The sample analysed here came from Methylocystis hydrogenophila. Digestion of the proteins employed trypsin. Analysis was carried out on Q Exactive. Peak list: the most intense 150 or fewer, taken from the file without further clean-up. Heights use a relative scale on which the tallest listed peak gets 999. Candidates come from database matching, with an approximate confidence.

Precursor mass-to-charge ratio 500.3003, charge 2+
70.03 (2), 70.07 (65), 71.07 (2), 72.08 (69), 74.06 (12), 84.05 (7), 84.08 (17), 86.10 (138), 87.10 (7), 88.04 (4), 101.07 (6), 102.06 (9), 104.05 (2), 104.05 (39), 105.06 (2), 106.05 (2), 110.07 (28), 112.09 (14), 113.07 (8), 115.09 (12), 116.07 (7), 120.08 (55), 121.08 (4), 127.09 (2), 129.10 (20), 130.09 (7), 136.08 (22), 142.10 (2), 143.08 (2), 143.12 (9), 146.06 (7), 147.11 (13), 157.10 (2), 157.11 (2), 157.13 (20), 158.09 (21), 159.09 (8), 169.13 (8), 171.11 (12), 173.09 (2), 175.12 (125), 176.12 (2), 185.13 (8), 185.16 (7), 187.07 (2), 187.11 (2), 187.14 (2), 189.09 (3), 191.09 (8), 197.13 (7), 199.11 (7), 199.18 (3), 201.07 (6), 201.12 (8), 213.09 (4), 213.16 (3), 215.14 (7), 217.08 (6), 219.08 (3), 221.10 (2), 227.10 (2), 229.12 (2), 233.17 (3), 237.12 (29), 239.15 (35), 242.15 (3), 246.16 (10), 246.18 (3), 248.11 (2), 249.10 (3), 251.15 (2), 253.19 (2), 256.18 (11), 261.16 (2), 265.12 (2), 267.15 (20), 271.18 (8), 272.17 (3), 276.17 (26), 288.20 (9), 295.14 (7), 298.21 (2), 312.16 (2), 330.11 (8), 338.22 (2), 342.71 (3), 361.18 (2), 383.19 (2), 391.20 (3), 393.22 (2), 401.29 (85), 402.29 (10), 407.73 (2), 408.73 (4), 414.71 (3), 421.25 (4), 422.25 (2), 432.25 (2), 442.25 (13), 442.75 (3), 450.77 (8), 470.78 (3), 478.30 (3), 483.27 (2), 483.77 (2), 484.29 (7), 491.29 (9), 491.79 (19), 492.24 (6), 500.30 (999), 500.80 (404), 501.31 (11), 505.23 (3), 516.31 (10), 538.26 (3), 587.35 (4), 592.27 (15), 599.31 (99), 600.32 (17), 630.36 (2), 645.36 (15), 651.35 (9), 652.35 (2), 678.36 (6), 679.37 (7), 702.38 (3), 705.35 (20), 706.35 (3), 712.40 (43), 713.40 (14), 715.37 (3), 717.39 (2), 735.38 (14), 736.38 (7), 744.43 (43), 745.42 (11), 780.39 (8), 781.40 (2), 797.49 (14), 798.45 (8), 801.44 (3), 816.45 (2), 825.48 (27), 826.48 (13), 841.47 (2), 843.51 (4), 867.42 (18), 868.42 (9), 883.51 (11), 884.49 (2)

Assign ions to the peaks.
72.08 [immonium V] | 84.05 [immonium E-H2O] | 86.10 [immonium L/I] | 87.10 [immonium L/I isotope] | 88.04 [immonium D] | 102.06 [immonium E] | 112.09 [immonium R-NH3] | 157.11 [y1-H2O] | 158.09 [y1-NH3] | 175.12 [y1] | 176.12 [y1 isotope] | 201.12 [internal VE-CO] | 229.12 [internal VE] | 239.15 [b2-NH3] | 256.18 [b2] | 271.18 [y2-NH3] | 288.20 [y2] | 338.22 [b3-NH3] | 401.29 [y3] | 402.29 [y3 isotope] | 442.25 [y7-NH3^2] | 450.77 [y7^2] | 484.29 [b4] | 491.29 [parent-H2O^2] | 491.79 [parent-NH3^2] | 500.30 [parent^2] | 500.80 [parent^2 isotope] | 501.31 [parent^2 2nd isotope] | 516.31 [y4] | 599.31 [b5] | 600.32 [b5 isotope] | 645.36 [y5] | 712.40 [b6] | 713.40 [b6 isotope] | 744.43 [y6] | 797.49 [a7] | 825.48 [b7] | 826.48 [b7 isotope] | 883.51 [y7-NH3]

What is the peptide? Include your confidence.
VRVEDLIR
Match probability: 0.99

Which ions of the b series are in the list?
b2, b4, b5, b6 and b7.

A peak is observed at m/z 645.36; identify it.
The peak at m/z 645.36 is the ion y5, which here means the last 5 residues (EDLIR), charge 1+.

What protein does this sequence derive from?
serine-type D-Ala-D-Ala carboxypeptidase (F7D13_00470, A0ABX6EES0, Methylocystis rosea), residues 112 to 119; it is shared, with other genes numbering 1.

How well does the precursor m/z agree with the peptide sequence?
A theoretical m/z of 500.3009 puts the error at -1.2 ppm.